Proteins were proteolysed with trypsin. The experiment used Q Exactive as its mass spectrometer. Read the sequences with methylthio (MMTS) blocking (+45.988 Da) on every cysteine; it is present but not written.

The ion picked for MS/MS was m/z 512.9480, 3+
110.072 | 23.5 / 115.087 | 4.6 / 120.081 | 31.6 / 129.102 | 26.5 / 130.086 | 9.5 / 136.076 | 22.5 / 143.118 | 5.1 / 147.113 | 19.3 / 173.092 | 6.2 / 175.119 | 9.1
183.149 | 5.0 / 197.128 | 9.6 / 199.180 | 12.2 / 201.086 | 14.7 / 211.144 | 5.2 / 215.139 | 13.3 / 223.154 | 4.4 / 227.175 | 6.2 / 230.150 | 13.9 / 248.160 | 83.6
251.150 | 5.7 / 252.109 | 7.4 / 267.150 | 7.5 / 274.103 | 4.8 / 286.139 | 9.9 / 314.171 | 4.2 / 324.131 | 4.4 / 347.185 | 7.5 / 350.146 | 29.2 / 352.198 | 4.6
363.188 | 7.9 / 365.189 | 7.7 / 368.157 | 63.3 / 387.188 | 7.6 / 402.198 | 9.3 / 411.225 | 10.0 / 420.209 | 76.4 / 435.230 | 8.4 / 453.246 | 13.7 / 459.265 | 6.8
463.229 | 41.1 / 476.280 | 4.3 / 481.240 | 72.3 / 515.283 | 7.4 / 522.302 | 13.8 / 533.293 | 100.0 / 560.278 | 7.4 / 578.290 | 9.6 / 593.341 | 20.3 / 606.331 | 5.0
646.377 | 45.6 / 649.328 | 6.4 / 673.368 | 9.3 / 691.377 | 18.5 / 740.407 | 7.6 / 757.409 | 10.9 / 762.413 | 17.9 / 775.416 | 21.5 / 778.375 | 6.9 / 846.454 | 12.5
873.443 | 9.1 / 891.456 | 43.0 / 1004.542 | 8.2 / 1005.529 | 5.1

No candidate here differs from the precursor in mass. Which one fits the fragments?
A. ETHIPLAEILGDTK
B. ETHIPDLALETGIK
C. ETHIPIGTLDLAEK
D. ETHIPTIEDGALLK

Candidate A: ETHIPLAEILGDTK. b and y ions that find a matching peak: 16 for A, 5 for B, 6 for C and 4 for D.

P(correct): 99%
Fragment matches: 147.113 y1+, 248.160 y2+, 363.188 y3+, 420.209 y4+, 533.293 y5+, 267.150 y5++, 646.377 y6+, 775.416 y7+, 846.454 y8+, 368.157 b3+, 481.240 b4+, 578.290 b5+, 691.377 b6+, 762.413 b7+, 891.456 b8+, 1004.542 b9+, 129.102 y1-H2O+, 130.086 y1-NH3+, 230.150 y2-H2O+, 173.092 y3-H2O++, 402.198 y4-H2O+, 515.283 y5-H2O+, 757.409 y7-H2O+, 350.146 b3-H2O+, 463.229 b4-H2O+, 560.278 b5-H2O+, 673.368 b6-H2O+, 873.443 b8-H2O+, 453.246 a4+, 183.149 int. IP-CO, 199.180 int. IL-CO, 201.086 int. AE, 211.144 int. IP, 223.154 int. HI-CO, 227.175 int. IL, 251.150 int. HI, 274.103 int. GDT, 286.139 int. LGD, 314.171 int. LAE, 352.198 int. THI, 387.188 int. LGDT, 411.225 int. PLAE, 110.072 imm H